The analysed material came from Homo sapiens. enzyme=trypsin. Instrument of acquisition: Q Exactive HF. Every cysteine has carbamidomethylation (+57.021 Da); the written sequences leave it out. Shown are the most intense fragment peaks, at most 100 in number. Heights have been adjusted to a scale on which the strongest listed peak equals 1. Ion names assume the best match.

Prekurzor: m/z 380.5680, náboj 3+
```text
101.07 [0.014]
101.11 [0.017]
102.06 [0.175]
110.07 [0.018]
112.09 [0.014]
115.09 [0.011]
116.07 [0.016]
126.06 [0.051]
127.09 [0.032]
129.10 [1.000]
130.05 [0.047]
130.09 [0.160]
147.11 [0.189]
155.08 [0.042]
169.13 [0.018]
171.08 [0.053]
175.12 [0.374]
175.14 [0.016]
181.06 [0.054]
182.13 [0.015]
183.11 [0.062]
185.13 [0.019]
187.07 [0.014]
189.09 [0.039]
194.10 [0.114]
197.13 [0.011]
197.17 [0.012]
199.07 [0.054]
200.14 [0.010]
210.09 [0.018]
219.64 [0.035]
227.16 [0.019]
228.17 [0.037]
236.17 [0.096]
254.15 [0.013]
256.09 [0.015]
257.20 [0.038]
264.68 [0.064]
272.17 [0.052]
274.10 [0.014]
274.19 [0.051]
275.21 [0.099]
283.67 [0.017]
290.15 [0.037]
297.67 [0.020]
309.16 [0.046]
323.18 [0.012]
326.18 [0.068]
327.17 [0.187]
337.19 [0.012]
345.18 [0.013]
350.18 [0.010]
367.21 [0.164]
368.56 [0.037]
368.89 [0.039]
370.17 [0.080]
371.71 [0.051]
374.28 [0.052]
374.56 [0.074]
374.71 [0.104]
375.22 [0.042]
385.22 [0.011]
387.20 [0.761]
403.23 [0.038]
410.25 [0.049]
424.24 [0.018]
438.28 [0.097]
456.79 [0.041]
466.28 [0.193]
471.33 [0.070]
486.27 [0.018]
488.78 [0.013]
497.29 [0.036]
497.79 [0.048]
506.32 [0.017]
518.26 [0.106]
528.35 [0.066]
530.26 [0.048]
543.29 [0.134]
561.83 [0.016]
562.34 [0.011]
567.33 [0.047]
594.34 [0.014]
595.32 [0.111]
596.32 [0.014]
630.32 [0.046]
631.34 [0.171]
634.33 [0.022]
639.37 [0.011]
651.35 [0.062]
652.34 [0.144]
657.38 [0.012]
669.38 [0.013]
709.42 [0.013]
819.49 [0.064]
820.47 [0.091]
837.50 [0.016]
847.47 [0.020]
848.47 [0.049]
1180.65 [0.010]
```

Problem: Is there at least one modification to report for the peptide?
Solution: Modifications to report: none.

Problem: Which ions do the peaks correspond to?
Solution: 147.11 y1+ +K, 275.21 y2+ +K, 374.28 y3+ +V, 471.33 y4+ +P, 236.17 y4++, 528.35 y5+ +G, 264.68 y5++, 456.79 y8++ +RVE, 506.32 y9++ +V, 669.38 b6+, 497.29 b9++ +PVK, 129.10 y1-H2O+, 130.09 y1-NH3+, 257.20 y2-H2O+, 367.21 b3-NH3+, 466.28 b4-NH3+, 594.34 b5-H2O+, 595.32 b5-NH3+, 297.67 b5-H2O++, 651.35 b6-H2O+, 652.34 b6-NH3+, 326.18 b6-H2O++, 374.71 b7-H2O++, 847.47 b8-H2O+, 848.47 b8-NH3+, 424.24 b8-H2O++, 488.78 b9-NH3++, 101.07 a1+, 200.14 a2+, 374.56 prec-H2O+++, 254.15 int GPV, 385.22 int RVE, 101.11 imm K, 102.06 imm E, 112.09 imm R-NH3

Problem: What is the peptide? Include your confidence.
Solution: QVRVEGPVKK
P(correct): 0.99
Other possibilities: none found

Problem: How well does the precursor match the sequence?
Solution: The calculated m/z comes out at 380.5680, for an error of -0.1 ppm.